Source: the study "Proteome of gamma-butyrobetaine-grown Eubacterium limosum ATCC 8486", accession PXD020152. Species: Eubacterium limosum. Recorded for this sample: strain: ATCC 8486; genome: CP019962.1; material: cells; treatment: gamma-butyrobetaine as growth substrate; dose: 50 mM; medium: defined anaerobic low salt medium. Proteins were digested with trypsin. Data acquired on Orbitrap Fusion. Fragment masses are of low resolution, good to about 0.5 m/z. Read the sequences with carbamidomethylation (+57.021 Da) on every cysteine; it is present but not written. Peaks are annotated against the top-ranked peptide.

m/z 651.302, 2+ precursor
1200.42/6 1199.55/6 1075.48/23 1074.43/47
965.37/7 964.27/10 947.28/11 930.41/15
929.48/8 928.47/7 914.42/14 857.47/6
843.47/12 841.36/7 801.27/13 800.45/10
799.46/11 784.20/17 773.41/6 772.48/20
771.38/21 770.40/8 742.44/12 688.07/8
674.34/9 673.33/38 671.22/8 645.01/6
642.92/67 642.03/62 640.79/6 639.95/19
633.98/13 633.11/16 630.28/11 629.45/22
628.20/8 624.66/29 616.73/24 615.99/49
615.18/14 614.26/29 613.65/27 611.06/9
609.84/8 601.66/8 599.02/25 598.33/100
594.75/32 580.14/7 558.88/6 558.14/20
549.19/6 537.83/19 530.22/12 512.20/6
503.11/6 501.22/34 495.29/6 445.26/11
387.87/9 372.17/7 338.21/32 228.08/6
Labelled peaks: 642.03 p-H2O^2; 1074.43 y8; 501.22 y3; 594.75 y9^2; 338.21 y2; 614.26 y4; 1075.48 y8 iso1; 537.83 y8^2; 914.42 y7; 615.18 y4 iso1; 801.27 b7; 742.44 y5; 799.46 y6; 947.28 b8-NH3; 964.27 b8; 671.22 b6-NH3; 965.37 b8 iso1; 228.08 b2; 503.11 b4
Ranking:
- INCDGQLYYR [near certain]
Modified residues: only the fixed ones | Elemental formula: C56H84N16O18S | Intensity explained: 34% | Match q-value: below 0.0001 | From protein: Citrate synthase (B2M23_17935, A0A1H0MUU0) | Position in protein: 68-77 | Observed mass: 1300.589 Da